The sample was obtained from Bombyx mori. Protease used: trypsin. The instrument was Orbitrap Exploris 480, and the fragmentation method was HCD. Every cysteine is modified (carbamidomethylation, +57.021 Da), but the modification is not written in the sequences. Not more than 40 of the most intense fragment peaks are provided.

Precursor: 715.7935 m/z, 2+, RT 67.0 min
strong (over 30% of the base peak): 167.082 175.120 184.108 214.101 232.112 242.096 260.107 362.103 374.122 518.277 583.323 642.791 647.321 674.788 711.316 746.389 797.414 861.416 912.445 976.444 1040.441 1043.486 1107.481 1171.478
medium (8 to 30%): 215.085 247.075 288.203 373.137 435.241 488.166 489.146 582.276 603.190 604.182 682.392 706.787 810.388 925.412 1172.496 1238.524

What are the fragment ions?
1107.481 = y(9)-CH4SO, 647.321 = y(5)-CH4SO, 976.444 = y(8)-CH4SO, 232.112 = a(2), 711.316 = y(5), 242.096 = b(2)-H2O, 362.103 = internal MDD, 746.389 = y(6)-CH4SO, 260.107 = b(2), 861.416 = y(7)-CH4SO, 1171.478 = y(9), 1040.441 = y(8), 374.122 = b(3)-NH3, 175.120 = y(1), 518.277 = y(4)-CH4SO, 603.190 = b(5)-H2O, 925.412 = y(7), 706.787 = parent-H2O^2, 488.166 = b(4)-H2O, 582.276 = y(4), 810.388 = y(6), 604.182 = b(5)-NH3, 489.146 = b(4)-NH3, 435.241 = y(3), 373.137 = b(3)-H2O, 288.203 = y(2), 1238.524 = y(10)-CH4SO

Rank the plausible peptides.
* QMMDDVEM(ox)M(ox)IR, probability 99%

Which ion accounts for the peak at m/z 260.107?
It is b(2) at m/z 260.107: the first 2 residues (QM), charge 1+.

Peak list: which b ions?
b2.

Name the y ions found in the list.
y1, y2, y3, y4, y5, y6, y7, y8 and y9.

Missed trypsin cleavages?
Zero missed sites.